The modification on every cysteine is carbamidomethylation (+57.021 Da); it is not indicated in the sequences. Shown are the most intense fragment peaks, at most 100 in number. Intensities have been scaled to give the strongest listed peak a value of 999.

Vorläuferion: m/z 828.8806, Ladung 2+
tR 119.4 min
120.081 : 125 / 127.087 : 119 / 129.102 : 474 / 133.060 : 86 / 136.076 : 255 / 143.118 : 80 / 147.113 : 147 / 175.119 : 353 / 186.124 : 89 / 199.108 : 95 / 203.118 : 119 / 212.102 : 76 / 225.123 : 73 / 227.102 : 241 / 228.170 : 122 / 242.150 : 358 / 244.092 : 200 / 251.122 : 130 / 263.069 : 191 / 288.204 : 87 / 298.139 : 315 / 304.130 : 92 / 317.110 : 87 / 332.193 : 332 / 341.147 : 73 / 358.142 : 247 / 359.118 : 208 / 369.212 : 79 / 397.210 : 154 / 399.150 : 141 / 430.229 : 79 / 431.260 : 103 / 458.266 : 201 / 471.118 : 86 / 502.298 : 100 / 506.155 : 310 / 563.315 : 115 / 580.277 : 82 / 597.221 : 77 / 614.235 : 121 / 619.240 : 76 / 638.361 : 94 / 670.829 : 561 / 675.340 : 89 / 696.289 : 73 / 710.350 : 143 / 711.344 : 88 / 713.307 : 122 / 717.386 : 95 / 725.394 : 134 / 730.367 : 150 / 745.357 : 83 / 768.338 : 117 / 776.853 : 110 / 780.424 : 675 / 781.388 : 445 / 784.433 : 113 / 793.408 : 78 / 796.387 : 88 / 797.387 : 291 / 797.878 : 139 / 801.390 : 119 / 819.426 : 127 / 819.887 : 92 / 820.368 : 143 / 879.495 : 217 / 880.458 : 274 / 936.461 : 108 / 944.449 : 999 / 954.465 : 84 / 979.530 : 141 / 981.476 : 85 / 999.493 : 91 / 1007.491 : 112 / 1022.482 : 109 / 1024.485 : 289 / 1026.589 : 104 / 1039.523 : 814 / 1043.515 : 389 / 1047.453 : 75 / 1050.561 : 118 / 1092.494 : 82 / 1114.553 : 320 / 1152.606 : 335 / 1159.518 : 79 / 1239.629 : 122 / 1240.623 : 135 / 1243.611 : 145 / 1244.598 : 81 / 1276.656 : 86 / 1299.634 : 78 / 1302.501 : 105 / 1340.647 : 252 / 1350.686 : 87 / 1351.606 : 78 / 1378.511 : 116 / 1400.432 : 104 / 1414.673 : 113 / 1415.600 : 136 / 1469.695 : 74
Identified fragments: 175.119 y1 +R, 288.204 y2 +L, 563.315 y5 +SST, 710.350 y6 +M[Oxidation], 781.388 y7 +A, 944.449 y8 +Y, 1043.515 y9 +V, 1114.553 y10 +A, 1243.611 y11 +E, 1340.647 y12 +P, 670.829 y12^2, 317.110 b3 +DSN, 614.235 b6 +PEA, 713.307 b7 +V, 458.266 y4-H2O, 717.386 y7-CH4SO, 880.458 y8-CH4SO, 1050.561 y10-CH4SO, 1276.656 y12-CH4SO, 597.221 b6-NH3, 696.289 b7-NH3, 819.887 p-H2O^2, 820.368 p-NH3^2, 298.139 internal PEA, 341.147 internal NPE, 397.210 internal PEAV, 136.076 imm Y
Best hit: DSNPEAVYAM[Oxidation]SSTLR
Conf.: very high
Modified residues: oxidation on M10
Formula: C68H109N19O27S
Calculated monoisotopic mass: 1655.7461 Da
Precursor error: +0.3 ppm
Cleavages seen: 10 of 14
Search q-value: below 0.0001
Order not shown by the fragments: D1-N3, S11-T13

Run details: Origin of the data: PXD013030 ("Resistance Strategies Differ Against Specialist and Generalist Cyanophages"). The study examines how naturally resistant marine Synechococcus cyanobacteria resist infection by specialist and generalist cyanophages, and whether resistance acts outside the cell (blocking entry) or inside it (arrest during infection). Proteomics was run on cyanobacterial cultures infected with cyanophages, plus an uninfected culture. The sample: organism: Synechococcus; treatment: uninfected. Proteolysis was carried out with trypsin. The measurements used Q Exactive as the mass spectrometer and HCD for fragmentation.